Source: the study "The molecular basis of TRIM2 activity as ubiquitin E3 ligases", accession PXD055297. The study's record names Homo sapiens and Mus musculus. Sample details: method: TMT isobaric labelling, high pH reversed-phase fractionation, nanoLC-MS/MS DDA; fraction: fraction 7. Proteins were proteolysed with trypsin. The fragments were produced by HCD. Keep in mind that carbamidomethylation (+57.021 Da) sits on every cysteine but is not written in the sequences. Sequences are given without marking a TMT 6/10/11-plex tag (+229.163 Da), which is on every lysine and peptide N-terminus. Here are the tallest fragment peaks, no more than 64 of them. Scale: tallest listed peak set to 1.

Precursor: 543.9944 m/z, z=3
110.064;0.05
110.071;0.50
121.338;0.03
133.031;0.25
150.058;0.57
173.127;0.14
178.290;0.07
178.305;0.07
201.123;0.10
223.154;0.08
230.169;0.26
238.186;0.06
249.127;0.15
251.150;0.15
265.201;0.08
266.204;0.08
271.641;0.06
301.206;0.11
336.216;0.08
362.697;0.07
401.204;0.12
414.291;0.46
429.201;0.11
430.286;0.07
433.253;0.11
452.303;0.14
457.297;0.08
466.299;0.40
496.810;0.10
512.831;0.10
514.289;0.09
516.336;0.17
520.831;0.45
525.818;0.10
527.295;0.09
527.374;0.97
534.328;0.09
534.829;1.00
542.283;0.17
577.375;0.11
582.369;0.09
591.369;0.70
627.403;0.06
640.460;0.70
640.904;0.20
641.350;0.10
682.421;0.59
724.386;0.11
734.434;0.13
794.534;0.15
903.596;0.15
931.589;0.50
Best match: ALLLPGHHLVTVM
Assignment confidence: 0.99
PTMs: only the fixed ones
Bond coverage: 11 of 12
Taxon: Mus musculus
Precursor neutral mass: 1628.961 Da
Residues whose order the peaks leave open: P5-G6
Marked peaks: y_1 = 150.058 | y_2 = 249.127 | b_1 = 301.206 | b_2 = 414.291 | b_3 = 527.374 | b_4 = 640.460 | b_6 = 794.534 | b_7 = 931.589 | b_7 2+ = 466.299 | b_8 2+ = 534.829 | b_9 2+ = 591.369 | b_10 2+ = 640.904 | b_7-H2O 2+ = 457.297 | b_8-H2O 2+ = 525.818 | b_9-H2O 2+ = 582.369 | b_11-H2O 2+ = 682.421 | a_7 = 903.596 | VT-CO internal = 173.127 | VT internal = 201.123 | HL-CO internal = 223.154 | HL internal = 251.150 | PGHH internal = 429.201 | PGHHL internal = 542.283 | PGHHLV internal = 641.350 | immonium H = 110.071 | cleaved tag = 230.169